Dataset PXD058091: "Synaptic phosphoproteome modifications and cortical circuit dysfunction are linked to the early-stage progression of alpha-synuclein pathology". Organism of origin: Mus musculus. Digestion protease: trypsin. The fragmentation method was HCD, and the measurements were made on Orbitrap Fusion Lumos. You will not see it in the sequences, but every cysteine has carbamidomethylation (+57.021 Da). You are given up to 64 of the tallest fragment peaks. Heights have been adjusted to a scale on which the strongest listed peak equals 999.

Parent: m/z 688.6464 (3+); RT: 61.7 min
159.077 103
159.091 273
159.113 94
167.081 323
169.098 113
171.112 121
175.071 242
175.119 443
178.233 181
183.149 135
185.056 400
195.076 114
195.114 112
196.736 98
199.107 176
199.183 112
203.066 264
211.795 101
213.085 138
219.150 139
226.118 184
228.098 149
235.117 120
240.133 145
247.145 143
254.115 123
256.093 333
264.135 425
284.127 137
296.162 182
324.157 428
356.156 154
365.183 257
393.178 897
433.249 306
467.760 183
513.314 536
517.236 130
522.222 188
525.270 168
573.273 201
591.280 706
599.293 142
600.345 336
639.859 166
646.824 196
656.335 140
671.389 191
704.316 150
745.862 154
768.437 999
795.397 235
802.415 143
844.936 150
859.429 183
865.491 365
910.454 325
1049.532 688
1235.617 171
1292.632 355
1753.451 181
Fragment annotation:
m/z 159.091: Imm-W
m/z 175.119: y1
m/z 185.056: b2-NH3
m/z 256.093: b3-NH3
m/z 433.249: y8++
m/z 467.760: y9-H3PO4++
m/z 513.314: y4
m/z 525.270: y10-H3PO4++
m/z 600.345: y5
m/z 646.824: y12-H3PO4++
m/z 671.389: y6
m/z 768.437: y7
m/z 865.491: y8
m/z 1049.532: y10-H3PO4
m/z 1235.617: y11-H3PO4
m/z 1292.632: y12-H3PO4
First choice: NSAGGTSVGWDS(+79.97)PPASPLQR [near certain, 99%]
Chemical formula: C84H131N26O33P; Monoisotopic mass: 2062.9109 Da; Error: +3.1 ppm; Cleavages seen: 6 of 19; Measured neutral mass: 2062.917 Da